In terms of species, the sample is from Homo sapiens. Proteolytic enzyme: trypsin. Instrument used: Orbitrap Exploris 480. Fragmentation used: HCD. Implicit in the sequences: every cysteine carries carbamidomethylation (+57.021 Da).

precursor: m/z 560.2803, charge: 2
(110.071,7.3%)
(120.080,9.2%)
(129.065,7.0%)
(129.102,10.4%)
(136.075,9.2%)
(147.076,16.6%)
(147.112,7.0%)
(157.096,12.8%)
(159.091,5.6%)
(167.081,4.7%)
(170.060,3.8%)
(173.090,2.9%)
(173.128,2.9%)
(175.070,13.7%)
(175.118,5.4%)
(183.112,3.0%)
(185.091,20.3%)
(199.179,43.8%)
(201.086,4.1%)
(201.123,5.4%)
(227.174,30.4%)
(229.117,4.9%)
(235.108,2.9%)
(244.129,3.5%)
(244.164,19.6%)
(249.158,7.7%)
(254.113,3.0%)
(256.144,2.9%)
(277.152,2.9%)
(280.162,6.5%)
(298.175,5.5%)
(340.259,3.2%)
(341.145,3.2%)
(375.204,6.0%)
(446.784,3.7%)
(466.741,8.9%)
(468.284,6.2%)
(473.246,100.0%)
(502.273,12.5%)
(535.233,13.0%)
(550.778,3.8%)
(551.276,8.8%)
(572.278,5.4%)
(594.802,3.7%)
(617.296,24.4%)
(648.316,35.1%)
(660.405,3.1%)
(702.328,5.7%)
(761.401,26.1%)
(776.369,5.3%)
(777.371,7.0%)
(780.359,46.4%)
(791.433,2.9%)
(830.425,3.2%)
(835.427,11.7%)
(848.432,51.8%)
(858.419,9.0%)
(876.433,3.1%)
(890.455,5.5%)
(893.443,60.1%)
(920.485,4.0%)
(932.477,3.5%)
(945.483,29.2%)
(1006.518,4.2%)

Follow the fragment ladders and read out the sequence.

The precursor ion (m/z 560.2803, charge 2+) has a neutral mass of 1118.546 Da.

y ladder (C-terminus first), start = water + proton (19.018):
y1 147.112: +128.094 = K
y2 244.164: +97.052 = P
y3 375.204: +131.040 = M
y4 535.233: +160.029 = C(+57.02)
y5 648.316: +113.083 = L/I
y6 761.401: +113.085 = L/I
y7 848.432: +87.031 = S
y8 945.483: +97.051 = P
What is left from the last y ion to MH+: 174.07 = tentatively S + S

Putting the steps together: <174.07>PSLLCMPK. This is not a full sequence. L stands for leucine or isoleucine, which have the same mass.

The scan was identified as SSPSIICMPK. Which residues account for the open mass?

SS accounts for the 174.07 gap (calc. 174.064).
Calculated mass 1118.546 Da; observed 1118.546 Da.

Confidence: secure, 99%
Labelled peaks: 147.112: y1, 244.164: y2, 375.204: y3, 535.233: y4, 648.316: y5, 761.401: y6, 848.432: y7, 945.483: y8, 473.246: y8++, 175.070: b2, 129.102: y1-H2O, 830.425: y7-H2O, 254.113: b3-H2O, 341.145: b4-H2O, 147.076: a2, 244.129: a3, 551.276: precursor-H2O++, 157.096: internal SP-CO, 167.081: internal SP-H2O, 173.128: internal SI-CO, 183.112: internal SI-H2O, 185.091: internal SP, 199.179: internal II-CO, 201.123: internal SI, 227.174: internal II, 280.162: internal PSI-H2O, 298.175: internal PSI, 702.328: internal PSIICM